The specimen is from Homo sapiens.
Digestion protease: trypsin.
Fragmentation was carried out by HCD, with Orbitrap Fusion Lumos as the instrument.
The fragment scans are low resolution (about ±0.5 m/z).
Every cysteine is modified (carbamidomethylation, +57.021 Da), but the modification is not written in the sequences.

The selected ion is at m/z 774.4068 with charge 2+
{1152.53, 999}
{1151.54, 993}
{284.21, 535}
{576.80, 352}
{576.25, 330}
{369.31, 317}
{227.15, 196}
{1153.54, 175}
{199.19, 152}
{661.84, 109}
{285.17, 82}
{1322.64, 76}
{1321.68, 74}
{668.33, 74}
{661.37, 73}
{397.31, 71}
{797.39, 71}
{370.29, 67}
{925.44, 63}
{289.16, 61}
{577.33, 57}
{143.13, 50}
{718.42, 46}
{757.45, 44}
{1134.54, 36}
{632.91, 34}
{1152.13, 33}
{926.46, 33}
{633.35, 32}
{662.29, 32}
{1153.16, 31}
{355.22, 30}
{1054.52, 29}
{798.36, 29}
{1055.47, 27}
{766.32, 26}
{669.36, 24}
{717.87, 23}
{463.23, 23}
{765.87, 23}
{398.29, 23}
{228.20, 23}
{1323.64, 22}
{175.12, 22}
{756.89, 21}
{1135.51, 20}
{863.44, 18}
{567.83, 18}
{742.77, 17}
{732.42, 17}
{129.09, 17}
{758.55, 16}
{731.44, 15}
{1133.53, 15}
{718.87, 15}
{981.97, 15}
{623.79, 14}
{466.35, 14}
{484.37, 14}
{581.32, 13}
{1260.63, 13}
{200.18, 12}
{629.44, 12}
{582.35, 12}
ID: LIGIPEKESYENR, confident, 99%
Mods: none; Molecular formula: C68H110N18O23; Theoretical neutral mass: 1546.7991 Da; Mass error: -0.0 ppm; Share of listed intensity explained: 58%; Bonds covered: 11 of 12; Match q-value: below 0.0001; Source protein: LINE-1 type transposase domain-containing protein 1 (L1TD1, Q5T7N2); Residues: 704-716; Measured neutral mass: 1546.799 Da; Order not fixed by the main ion series: Y10-E11
Peaks accounted for:
y1	175.12
y2	289.16
y4	581.32
y5	668.33
y6	797.39
y7	925.44
y7²⁺	463.23
y8	1054.52
y9	1151.54
y9²⁺	576.25
y10²⁺	632.91
y11	1321.68
y11²⁺	661.37
y12²⁺	717.87
b2	227.15
b3	284.21
b4	397.31
y9-H2O	1133.53
y9-NH3	1134.54
a2	199.19
a4	369.31
b4 13C	398.29
y5 13C	669.36
y6 13C	798.36
y7 13C	926.46
y9-NH3 13C	1135.51
y11 13C	1322.64